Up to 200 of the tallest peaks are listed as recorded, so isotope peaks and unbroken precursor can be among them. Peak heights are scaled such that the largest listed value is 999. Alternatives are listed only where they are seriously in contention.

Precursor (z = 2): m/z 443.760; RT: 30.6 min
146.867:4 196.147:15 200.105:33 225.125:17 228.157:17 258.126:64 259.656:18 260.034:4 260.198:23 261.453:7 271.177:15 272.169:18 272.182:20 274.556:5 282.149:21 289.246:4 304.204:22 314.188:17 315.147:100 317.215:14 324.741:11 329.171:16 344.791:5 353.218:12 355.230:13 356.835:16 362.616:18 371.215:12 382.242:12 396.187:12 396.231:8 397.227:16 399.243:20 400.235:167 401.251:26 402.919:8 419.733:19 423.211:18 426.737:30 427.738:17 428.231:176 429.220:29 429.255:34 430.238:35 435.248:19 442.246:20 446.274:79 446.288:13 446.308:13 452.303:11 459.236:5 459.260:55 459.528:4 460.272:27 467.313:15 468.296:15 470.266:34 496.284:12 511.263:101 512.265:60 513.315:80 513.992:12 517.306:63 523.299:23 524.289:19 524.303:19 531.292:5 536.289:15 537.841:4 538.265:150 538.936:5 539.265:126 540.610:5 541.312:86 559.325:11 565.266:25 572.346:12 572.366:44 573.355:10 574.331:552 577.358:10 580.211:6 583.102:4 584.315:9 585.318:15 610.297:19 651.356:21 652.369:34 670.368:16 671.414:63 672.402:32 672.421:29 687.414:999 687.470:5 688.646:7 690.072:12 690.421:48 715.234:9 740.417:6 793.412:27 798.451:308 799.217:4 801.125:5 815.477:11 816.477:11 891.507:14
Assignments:
687.414 → y6
574.331 → y5
798.451 → y7-NH3
428.231 → int LGAW
446.274 → y3
517.306 → y4
429.255 → y3-NH3
200.105 → b2
260.198 → y2
435.248 → prec-NH3 2+
610.297 → b6-NH3
815.477 → y7
816.477 → y7 13C
740.417 → b7
Proposed peptide: AQLGAWIK [confident, 99%]
Modified residues: none; Cleavages seen: 7 of 7; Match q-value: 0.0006; Source protein: Cytochrome c domain membrane protein (CCNA_02690, A0A0H3C9R9); Organism: Caulobacter vibrioides

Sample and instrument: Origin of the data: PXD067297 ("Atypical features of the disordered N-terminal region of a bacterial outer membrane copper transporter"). The sample originates from Caulobacter vibrioides NA1000. Experimental condition: strain: NA1000; medium: PYE. Digestion protease: trypsin. Data acquired on timsTOF Pro.